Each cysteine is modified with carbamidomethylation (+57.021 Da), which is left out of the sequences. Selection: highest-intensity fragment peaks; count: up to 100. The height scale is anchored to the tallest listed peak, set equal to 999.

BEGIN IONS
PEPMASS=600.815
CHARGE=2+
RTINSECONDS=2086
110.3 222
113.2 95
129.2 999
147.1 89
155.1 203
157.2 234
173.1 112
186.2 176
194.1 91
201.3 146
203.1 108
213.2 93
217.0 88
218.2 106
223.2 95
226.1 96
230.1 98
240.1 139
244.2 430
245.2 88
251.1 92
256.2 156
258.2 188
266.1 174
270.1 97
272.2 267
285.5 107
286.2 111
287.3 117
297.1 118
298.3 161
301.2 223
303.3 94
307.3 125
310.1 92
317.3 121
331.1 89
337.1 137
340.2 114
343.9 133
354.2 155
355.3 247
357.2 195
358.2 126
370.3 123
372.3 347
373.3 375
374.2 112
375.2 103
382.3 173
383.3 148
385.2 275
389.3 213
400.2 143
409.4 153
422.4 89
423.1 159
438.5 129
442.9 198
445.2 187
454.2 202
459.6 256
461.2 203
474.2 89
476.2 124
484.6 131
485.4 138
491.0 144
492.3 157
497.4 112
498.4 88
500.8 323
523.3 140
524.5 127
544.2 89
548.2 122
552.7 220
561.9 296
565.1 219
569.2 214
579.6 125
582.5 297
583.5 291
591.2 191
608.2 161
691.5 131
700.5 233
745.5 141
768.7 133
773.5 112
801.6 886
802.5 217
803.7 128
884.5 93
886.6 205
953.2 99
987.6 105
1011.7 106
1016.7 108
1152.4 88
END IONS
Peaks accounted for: {"y1": 147.1, "y4": 445.2, "y5": 544.2, "y7": 700.5, "y8": 801.6, "b2": 129.2, "b4": 301.2, "b5": 400.2, "y3-H2O": 340.2, "b5-H2O": 382.3, "b7-H2O": 582.5, "a5": 372.3, "b3-H2O or y2-H2O": 226.1, "y2 or b3": 244.2, "y8 isotope": 802.5}
Matches: {"GADGVTVGVSNPK": 0.99}
Explained intensity: 26%; Backbone bonds with an ion: 7 of 12; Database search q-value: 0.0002; Taxon: Deinococcus radiodurans; Precursor neutral mass: 1199.615 Da

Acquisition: The sample was digested using trypsin. Fragmentation: HCD. Fragments were measured at unit resolution, so match them within 0.5 m/z.